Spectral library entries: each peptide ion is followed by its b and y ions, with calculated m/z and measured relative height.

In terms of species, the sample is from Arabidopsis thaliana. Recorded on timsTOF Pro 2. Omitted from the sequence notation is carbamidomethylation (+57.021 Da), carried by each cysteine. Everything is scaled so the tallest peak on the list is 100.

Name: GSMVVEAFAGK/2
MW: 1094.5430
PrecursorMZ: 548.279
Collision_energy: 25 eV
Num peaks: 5
622.3195 55 y6
674.3178 50 b7
721.3879 68 y7
820.4564 100 y8
951.4968 38 y9

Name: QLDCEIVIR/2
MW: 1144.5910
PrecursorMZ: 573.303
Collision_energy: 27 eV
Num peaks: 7
288.2030 80 y2
387.2714 72 y3
500.3555 100 y4
629.3981 97 y5
789.4287 88 y6
904.4557 29 y7
1017.5397 55 y8

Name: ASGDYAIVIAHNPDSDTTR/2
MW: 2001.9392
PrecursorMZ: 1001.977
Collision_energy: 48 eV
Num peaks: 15
377.2143 89 y3
494.1881 29 b5
565.2253 88 b6
579.2733 34 y5
678.3093 59 b7
777.3777 59 b8
791.3530 48 y7
890.4618 100 b9
905.3959 46 y8
1042.4548 8 y9
1098.5579 33 b11
1113.4919 25 y10
1212.6007 64 b12
1226.5760 54 y11
1325.6444 68 y12

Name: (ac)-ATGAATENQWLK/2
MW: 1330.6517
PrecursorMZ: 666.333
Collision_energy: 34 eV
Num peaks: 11
272.1241 100 b3
343.1612 79 b4
414.1983 68 b5
446.2762 85 y3
688.3777 67 y5
758.3315 39 b8
886.3901 18 b9
918.4680 44 y7
989.5051 43 y8
1060.5422 48 y9
1117.5636 49 y10

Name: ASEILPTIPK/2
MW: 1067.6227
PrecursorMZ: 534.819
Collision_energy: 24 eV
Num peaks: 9
401.2031 55 b4
514.2871 45 b5
555.3501 50 y5
668.4341 100 y6
712.3876 31 b7
781.5182 51 y7
910.5608 60 y8
922.5244 30 b9
997.5928 60 y9

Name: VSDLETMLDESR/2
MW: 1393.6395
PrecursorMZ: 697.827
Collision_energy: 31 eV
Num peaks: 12
302.1347 19 b3
506.2205 7 y4
544.2613 66 b5
619.3046 54 y5
645.3090 35 b6
750.3451 62 y6
851.3928 100 y7
980.4354 76 y8
1004.4605 49 b9
1093.5194 54 y9
1208.5464 37 y10
1295.5784 43 y11

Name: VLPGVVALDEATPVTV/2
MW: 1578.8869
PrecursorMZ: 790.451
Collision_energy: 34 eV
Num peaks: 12
415.2551 95 y4
516.3028 73 y5
565.3708 29 b6
636.4079 87 b7
716.3825 66 y7
749.4920 100 b8
944.4935 61 y9
1015.5306 81 y10
1064.5986 60 b11
1165.6464 64 b12
1262.6991 60 b13
1361.7675 75 b14

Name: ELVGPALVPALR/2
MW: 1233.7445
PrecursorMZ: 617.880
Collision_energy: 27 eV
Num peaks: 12
243.1339 100 b2
342.2024 80 b3
399.2238 66 b4
456.2929 83 y4
555.3613 85 y5
668.4454 75 y6
680.3978 69 b7
739.4825 79 y7
779.4662 62 b8
836.5353 64 y8
893.5567 61 y9
992.6251 53 y10

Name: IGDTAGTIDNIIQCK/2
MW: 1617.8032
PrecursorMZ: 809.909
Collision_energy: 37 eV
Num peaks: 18
286.1397 100 b3
307.1435 87 y2
387.1874 78 b4
435.2020 18 y3
458.2245 67 b5
548.2861 18 y4
616.2937 49 b7
729.3777 54 b8
775.4131 36 y6
890.4400 33 y7
1003.5241 70 y8
1071.5317 70 b11
1104.5718 50 y9
1161.5933 79 y10
1184.6157 34 b12
1232.6304 27 y11
1312.6743 72 b13
1505.7264 72 y14

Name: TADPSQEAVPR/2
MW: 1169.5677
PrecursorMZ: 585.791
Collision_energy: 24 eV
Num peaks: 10
272.1717 73 y2
288.1190 100 b3
371.2401 70 y3
442.2773 68 y4
600.2624 85 b6
699.3784 62 y6
729.3050 41 b7
883.4632 86 y8
899.4105 39 b9
998.4902 61 y9

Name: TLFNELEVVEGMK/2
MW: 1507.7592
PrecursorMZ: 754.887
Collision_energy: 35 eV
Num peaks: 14
335.1747 63 y3
362.2074 60 b3
464.2173 89 y4
476.2504 16 b4
563.2858 61 y5
605.2930 54 b5
718.3770 79 b6
791.3968 52 y7
847.4196 32 b7
904.4808 56 y8
1033.5234 100 y9
1147.5664 61 y10
1294.6348 24 y11
1407.7189 42 y12

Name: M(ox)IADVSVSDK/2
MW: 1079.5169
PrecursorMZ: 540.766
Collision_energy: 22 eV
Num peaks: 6
349.1718 88 y3
447.1908 97 b4
634.3406 65 y6
749.3676 98 y7
820.4047 100 y8
933.4888 32 y9

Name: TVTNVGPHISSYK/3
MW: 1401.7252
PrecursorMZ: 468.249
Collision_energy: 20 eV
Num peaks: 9
484.2402 88 y4
494.2665 86 y9^2
572.3038 20 b6
601.8118 91 y11^2
651.3461 74 y12^2
806.4155 33 b8
831.4359 100 y7
888.4574 89 y8
987.5258 37 y9